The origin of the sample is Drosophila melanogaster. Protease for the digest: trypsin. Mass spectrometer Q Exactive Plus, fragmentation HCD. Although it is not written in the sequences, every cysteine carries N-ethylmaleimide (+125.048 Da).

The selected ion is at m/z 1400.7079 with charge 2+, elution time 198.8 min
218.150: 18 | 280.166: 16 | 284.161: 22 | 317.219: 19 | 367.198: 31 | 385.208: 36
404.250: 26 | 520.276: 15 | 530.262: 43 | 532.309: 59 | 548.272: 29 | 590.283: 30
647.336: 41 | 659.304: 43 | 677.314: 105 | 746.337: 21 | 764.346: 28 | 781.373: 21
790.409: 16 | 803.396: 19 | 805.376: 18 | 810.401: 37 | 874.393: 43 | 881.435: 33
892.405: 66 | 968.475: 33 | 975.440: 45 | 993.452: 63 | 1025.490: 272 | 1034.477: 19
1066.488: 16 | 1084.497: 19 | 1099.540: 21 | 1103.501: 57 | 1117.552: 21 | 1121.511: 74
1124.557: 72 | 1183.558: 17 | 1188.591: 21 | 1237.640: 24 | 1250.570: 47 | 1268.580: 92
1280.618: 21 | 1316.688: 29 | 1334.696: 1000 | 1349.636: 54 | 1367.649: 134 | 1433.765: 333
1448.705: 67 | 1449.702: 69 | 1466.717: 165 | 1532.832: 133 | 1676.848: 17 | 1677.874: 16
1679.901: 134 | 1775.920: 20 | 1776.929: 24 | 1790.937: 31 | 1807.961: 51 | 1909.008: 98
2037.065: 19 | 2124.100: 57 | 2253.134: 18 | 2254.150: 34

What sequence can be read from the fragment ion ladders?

Converting the precursor at m/z 1400.7079 (2+) to neutral mass gives 2799.401 Da.

The y series goes from the C-terminus, and its starting value is water plus a proton (19.018):
y2 218.150: +199.132 = a gap, perhaps A + K
y3 317.219: +99.069 = V
y4 404.250: +87.031 = S
y5 532.309: +128.059 = Q
y6 647.336: +115.027 = D
y7 810.401: +163.065 = Y
y8 881.435: +71.034 = A
y9 968.475: +87.040 = S
y10 1025.490: +57.015 = G
y11 1124.557: +99.067 = V
y12 1237.640: +113.083 = L/I
y13 1334.696: +97.056 = P
y14 1433.765: +99.069 = V
y15 1532.832: +99.067 = V
y16 1679.901: +147.069 = F
y17 1807.961: +128.060 = Q
y18 1909.008: +101.047 = T
y19 2037.065: +128.057 = Q
y20 2124.100: +87.035 = S
y21 2253.134: +129.034 = E
Spacing between the final y ion and MH+: 547.27 = a stretch of undetermined residues

Start at 1.007 (a proton) and follow the b series from the N-terminus:
b ion 284.161: +283.154 = a stretch of undetermined residues
b ion 385.208: +101.047 = T
b ion 548.272: +163.064 = Y
b ion 677.314: +129.042 = E
b ion 764.346: +87.032 = S
b ion 892.405: +128.059 = Q
b ion 993.452: +101.047 = T
b ion 1121.511: +128.059 = Q
b ion 1268.580: +147.069 = F
b ion 1367.649: +99.069 = V
b ion 1466.717: +99.068 = V
b ion 1676.848: +210.131 = a gap, perhaps L/I + P
b ion 1775.920: +99.072 = V

These singly charged ions give only part of the sequence: {283.154}TYESQTQFVVPLVGSAYDQSV{199.132}. Read L as L or I.

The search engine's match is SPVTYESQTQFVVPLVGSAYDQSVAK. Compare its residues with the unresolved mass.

283.154 Da is SPV, whose residues add up to 283.153.
199.132 Da is AK, whose residues add up to 199.132.
Whole peptide: calculated 2799.397 Da, measured 2799.401.

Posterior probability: 99%
Assigned peaks: y13 1334.696, y14 1433.765, y10 1025.490, b13 1466.717, y16 1679.901, b12 1367.649, y15 1532.832, b6 677.314, y18 1909.008, b11 1268.580, b10 1121.511, y11 1124.557, b13-NH3 1449.702, b13-H2O 1448.705, b8 892.405, b9 993.452, y5 532.309, y20 2124.100, b10-H2O 1103.501, b12-H2O 1349.636, y17 1807.961, b11-H2O 1250.570, b9-H2O 975.440, b5-H2O 530.262, b8-H2O 874.393, b6-H2O 659.304, y6 647.336, y7 810.401, b4 385.208, y21 13C 2254.150, y9 968.475, y8 881.435, y17-NH3 1790.937, b4-H2O 367.198, int PVTYE 590.283, b5 548.272, y13-H2O 1316.688, b7 764.346, y4 404.250, b16 13C 1776.929, y12 1237.640, b3 284.161, b7-H2O 746.337, b16 1775.920, y19 2037.065, y3 317.219, y2 218.150, y21 2253.134, b15 1676.848, a5 520.276